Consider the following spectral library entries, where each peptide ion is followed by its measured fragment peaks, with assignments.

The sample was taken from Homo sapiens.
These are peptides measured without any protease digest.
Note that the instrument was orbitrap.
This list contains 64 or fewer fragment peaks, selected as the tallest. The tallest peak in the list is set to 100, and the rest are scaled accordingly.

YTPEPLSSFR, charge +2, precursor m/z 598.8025
84.082: 5
86.097: 9 [L/I immonium]
87.045: 2
101.071: 1
102.056: 3 [E immonium]
120.082: 6 [F immonium]
121.561: 1
129.103: 8
133.086: 1
136.076: 13 [Y immonium]
173.129: 1
175.119: 4 [y1]
183.149: 2 [int(PL-CO)]
187.107: 1
192.103: 13
196.259: 1
199.108: 18 [int(TP)]
211.146: 1 [int(PL)]
216.897: 5
221.096: 1
227.103: 24 [int(PE)]
229.119: 1
237.124: 14 [a2]
265.120: 6 [b2]
409.220: 1 [y3]
429.265: 2
475.284: 1
496.253: 6 [y4]
500.318: 5
560.281: 1
567.260: 2
609.337: 2 [y5]
706.390: 100 [y6]
835.424: 5
857.522: 2
932.484: 52 [y8]
954.450: 8
1067.548: 1
Match confidence: confident, 99%

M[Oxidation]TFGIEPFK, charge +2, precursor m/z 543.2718
84.045: 16 [E-H2O immonium]
84.082: 8 [K-NH3 immonium]
86.097: 31 [L/I immonium]
89.061: 8
102.056: 5 [E immonium]
112.077: 9
120.048: 2 [a1]
120.081: 34 [F immonium]
129.066: 11
129.103: 19 [y1-H2O]
130.087: 8 [y1-NH3]
133.087: 9
143.118: 2 [int(GI-CO)]
147.113: 23 [y1]
155.071: 7
157.062: 2
157.098: 16
171.114: 3 [int(GI)]
173.129: 5
175.119: 8
185.092: 7 [b2-CH4SO]
199.097: 3
201.124: 4
203.086: 2
203.119: 5
217.134: 9 [int(PF-CO)]
218.010: 3
221.096: 26 [a2]
231.080: 5 [b2-H2O]
231.113: 6
245.129: 11 [int(PF)]
249.091: 33 [b2]
259.108: 6
288.134: 7
288.204: 3
294.181: 10 [y2]
297.130: 2
350.155: 2
352.136: 3
373.224: 4 [y3-H2O]
378.151: 2 [b3-H2O]
391.234: 100 [y3]
396.159: 5 [b3]
401.286: 4
419.231: 2 [y7++]
429.213: 3
502.267: 34 [y4-H2O]
512.755: 2
520.280: 20 [y4]
533.771: 2
548.355: 10
613.301: 2
633.361: 10 [y5]
676.451: 5
690.383: 74 [y6]
734.375: 2
735.385: 6
837.453: 70 [y7]
920.488: 19 [y8-H2O]
938.498: 15 [y8]
948.484: 20
1022.519: 10
1040.528: 10
1067.514: 11
Match confidence: confident, 99%

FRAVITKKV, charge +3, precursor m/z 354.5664
74.060: 23 [T immonium]
84.045: 13
84.071: 3
84.081: 30 [K-NH3 immonium]
86.097: 100 [L/I immonium]
91.058: 6
104.071: 7
110.072: 4
120.081: 52 [F immonium]
129.102: 87
130.087: 5
140.071: 3
141.103: 3
143.118: 3
147.113: 12
175.119: 5
183.078: 5
185.093: 4
197.129: 4
204.050: 6
212.140: 5
213.111: 6
221.094: 4
226.156: 6
229.156: 5 [y2-NH3]
230.150: 19
246.182: 33 [y2]
247.073: 5
257.198: 5
265.083: 11
275.068: 5
280.190: 5
283.092: 17
285.010: 9
287.150: 7 [b2-NH3]
293.078: 15
293.114: 4
299.221: 4
304.177: 11 [b2]
308.125: 33
309.155: 11
311.089: 6
326.210: 4
336.118: 50
336.198: 6 [b6-NH3++]
347.220: 7 [a3]
348.749: 5
374.275: 9 [y3]
375.215: 27 [b3]
446.287: 92 [a4]
474.284: 77 [b4]
475.335: 30
486.295: 7
559.376: 5 [a5]
587.368: 12 [b5]
588.408: 7 [y5]
688.417: 3 [b6]
714.500: 23
816.515: 7 [b7]
861.571: 16
944.608: 11 [b8]
962.617: 37
1043.662: 9
1061.681: 26 [p]
Match confidence: confident, 99%

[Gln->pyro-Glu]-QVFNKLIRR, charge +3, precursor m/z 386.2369
84.044: 3 [a1]
84.081: 3 [K-NH3 immonium]
86.097: 5 [L/I immonium]
89.060: 3
102.056: 1
112.087: 2 [R-NH3 immonium]
113.061: 5
120.081: 35 [F immonium]
129.103: 4
133.086: 5
138.092: 2
175.119: 10 [y1]
177.128: 1
183.113: 33 [a2]
185.092: 1
207.135: 2
211.108: 2 [b2]
217.097: 1
218.121: 2
222.656: 1 [y3++]
226.118: 2
262.119: 2 [int(FN)]
279.198: 5 [y4++]
284.034: 6
293.123: 1
310.529: 2
328.505: 2
334.732: 2 [y5-NH3++]
349.226: 2 [y8+++]
365.515: 2
365.846: 3
371.519: 2
380.565: 3 [p-NH3+++]
383.240: 3
405.754: 3
427.277: 2 [y3-NH3]
472.290: 1
479.284: 2
523.335: 2 [y8++]
528.824: 2
540.362: 2 [y4-NH3]
685.483: 17 [y5]
782.500: 13 [y6-NH3]
799.527: 48 [y6]
929.569: 16 [y7-NH3]
946.595: 100 [y7]
1156.687: 70
Match confidence: confident, 99%

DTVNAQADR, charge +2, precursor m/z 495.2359
70.066: 10
72.082: 47 [V immonium]
74.061: 3 [T immonium]
84.045: 3 [Q-NH3 immonium]
84.082: 4
86.097: 8
87.056: 3 [N immonium]
88.040: 11 [a1]
102.055: 3
129.067: 2
129.103: 12
144.066: 13
157.061: 3
171.076: 3
173.128: 4 [int(TV-CO)]
174.088: 4
175.119: 27 [y1]
186.124: 5 [int(VN-CO)]
189.087: 24 [a2]
199.072: 14 [b2-H2O]
201.123: 3 [int(TV)]
202.083: 10
214.119: 6 [int(VN)]
217.082: 25 [b2]
226.156: 3
270.145: 10
290.146: 3 [y2]
297.119: 3
298.140: 20 [b3-H2O]
303.213: 3
315.178: 4
345.177: 4
361.181: 13 [y3]
371.167: 3
390.208: 3
406.573: 8
406.907: 7
462.765: 3
472.217: 3 [y4-NH3]
489.238: 21 [y4]
499.297: 3
547.284: 10
560.279: 39 [y5]
563.295: 4
579.330: 4
603.323: 5
657.295: 18 [y6-NH3]
674.322: 100 [y6]
685.286: 4
690.392: 3
700.373: 46
724.446: 9
747.360: 3
756.368: 6 [y7-NH3]
773.390: 32 [y7]
787.404: 9
788.446: 20
875.492: 4
885.416: 6
892.539: 8
906.520: 8
970.515: 10
988.558: 25
1005.615: 4
Match confidence: confident, 99%